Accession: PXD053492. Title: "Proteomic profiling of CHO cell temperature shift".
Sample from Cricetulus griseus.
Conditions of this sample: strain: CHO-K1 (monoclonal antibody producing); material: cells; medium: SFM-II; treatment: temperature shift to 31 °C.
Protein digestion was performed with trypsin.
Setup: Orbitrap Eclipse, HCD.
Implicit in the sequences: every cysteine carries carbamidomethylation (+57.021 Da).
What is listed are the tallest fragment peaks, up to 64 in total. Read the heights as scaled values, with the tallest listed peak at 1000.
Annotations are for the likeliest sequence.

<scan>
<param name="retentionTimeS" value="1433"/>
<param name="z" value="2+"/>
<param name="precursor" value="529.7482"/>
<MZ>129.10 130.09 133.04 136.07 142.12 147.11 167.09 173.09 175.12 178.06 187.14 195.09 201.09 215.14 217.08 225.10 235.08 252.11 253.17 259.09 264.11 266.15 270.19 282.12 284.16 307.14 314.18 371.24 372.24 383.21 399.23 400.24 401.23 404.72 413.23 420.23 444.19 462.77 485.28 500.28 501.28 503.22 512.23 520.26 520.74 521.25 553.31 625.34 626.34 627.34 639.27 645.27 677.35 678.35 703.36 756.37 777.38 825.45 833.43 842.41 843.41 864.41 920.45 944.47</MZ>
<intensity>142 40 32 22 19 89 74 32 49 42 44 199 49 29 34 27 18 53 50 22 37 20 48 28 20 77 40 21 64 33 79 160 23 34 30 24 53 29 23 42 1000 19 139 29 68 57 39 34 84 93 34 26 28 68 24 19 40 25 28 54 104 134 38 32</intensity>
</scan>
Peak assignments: {"y(1)": 147.11, "y(2)": 307.14, "y(3)": 420.23, "y(6)": 777.38, "y(7)": 864.41, "b(2)": 195.09, "b(3)": 282.12, "b(6)": 639.27, "y(1)-H2O": 129.10, "y(1)-NH3": 130.09, "b(3)-H2O": 264.11, "a(2)": 167.09, "prec-H2O++": 520.74, "imm. C(cam)": 133.04}
Putative IDs:
* GHSVEELCK | 0.98
Modified residues: only the fixed ones | Molecular formula: C43H71N13O16S | Precursor mass error: -4.2 ppm | Cleavages seen: 5 of 8 | Protein match: Transketolase (Tkt, G3GUU5) | Position in protein: 218-226 | Organism: Cricetulus griseus | Cleavage: one end was not made by the enzyme | Stretches of unproven order: G1-H2, V4-E6